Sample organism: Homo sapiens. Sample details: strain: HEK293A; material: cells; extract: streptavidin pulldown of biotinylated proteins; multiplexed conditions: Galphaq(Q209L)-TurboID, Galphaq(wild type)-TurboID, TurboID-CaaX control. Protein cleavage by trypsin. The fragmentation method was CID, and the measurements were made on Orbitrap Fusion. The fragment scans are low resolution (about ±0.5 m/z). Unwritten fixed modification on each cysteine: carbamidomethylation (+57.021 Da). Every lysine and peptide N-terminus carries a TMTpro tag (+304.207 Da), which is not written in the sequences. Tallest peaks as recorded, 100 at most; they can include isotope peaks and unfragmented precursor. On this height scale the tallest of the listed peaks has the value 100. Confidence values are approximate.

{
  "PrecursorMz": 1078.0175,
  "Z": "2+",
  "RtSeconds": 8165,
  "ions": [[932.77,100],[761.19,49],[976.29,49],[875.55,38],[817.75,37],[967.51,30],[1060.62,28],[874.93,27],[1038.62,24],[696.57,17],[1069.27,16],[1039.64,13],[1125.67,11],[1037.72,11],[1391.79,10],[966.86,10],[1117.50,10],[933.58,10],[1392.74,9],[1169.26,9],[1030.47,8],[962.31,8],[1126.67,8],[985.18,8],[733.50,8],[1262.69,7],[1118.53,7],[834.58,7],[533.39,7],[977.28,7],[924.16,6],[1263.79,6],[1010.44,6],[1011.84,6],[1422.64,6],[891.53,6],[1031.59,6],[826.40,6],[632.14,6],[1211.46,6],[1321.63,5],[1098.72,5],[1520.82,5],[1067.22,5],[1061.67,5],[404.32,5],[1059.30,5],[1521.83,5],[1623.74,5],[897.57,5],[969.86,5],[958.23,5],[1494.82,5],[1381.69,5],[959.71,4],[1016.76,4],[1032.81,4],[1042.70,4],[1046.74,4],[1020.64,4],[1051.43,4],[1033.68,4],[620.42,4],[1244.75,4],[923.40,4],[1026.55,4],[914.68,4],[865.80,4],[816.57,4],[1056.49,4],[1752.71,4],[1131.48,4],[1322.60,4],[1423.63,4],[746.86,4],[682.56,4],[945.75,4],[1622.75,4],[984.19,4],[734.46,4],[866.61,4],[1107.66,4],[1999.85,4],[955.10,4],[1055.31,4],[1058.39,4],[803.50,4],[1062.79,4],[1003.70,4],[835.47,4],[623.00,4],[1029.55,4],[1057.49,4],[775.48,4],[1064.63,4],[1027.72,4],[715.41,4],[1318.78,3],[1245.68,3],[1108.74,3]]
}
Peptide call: VESLTGFSHEELDDSW (99%)
Mods: only the fixed ones
Molecular formula: C89[13C]7H140N20[15N]2O34
Precursor mass error: +5.9 ppm
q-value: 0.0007
From protein: Centriole and centriolar satellite protein OFD1 (OFD1, O75665)
Location: 997-1012
Neutral mass: 2154.020 Da
Labelled peaks: b1 404.32, b2 533.39, b3 620.42, b10++ 696.57, b4-H2O 715.41, b4 733.50, b4 iso1 734.46, b11++ 761.19, b5-H2O 816.57, b12++ 817.75, b5 834.58, b5 iso1 835.47, b13++ 874.93, b6 891.53, b14++ 932.77, b15++ 976.29, b7-H2O 1020.64, y8 1030.47, y8 iso1 1031.59, b7 1038.62, b7 iso1 1039.64, prec-H2O++ 1069.27, b8-H2O 1107.66, b8-H2O iso1 1108.74, y9 1117.50, y9 iso1 1118.53, b8 1125.67, b8 iso1 1126.67, b9-H2O 1244.75, b9-H2O iso1 1245.68, b9 1262.69, b9 iso1 1263.79, y11 1321.63, y11 iso1 1322.60, b10 1391.79, b10 iso1 1392.74, y12 1422.64, y12 iso1 1423.63, b11 1520.82, b11 iso1 1521.83, y14 1622.75, y14 iso1 1623.74